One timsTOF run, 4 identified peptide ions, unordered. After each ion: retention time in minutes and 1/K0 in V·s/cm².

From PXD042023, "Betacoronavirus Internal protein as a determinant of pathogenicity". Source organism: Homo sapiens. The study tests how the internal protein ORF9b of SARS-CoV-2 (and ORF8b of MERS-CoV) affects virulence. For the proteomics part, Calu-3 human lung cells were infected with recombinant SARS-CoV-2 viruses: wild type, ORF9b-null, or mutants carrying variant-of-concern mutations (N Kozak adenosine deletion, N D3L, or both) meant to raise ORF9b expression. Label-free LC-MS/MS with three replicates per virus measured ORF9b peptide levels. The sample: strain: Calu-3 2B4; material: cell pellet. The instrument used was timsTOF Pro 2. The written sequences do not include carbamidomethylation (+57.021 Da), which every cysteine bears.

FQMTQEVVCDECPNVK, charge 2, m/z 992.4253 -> 1/K0 1.122, RT 38.6 min
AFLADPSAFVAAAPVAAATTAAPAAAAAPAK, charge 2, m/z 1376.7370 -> 1/K0 1.451, RT 50.9 min
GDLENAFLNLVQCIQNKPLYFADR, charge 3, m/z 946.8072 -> 1/K0 1.011, RT 57.8 min
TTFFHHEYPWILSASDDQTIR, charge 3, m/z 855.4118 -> 1/K0 0.956, RT 48.7 min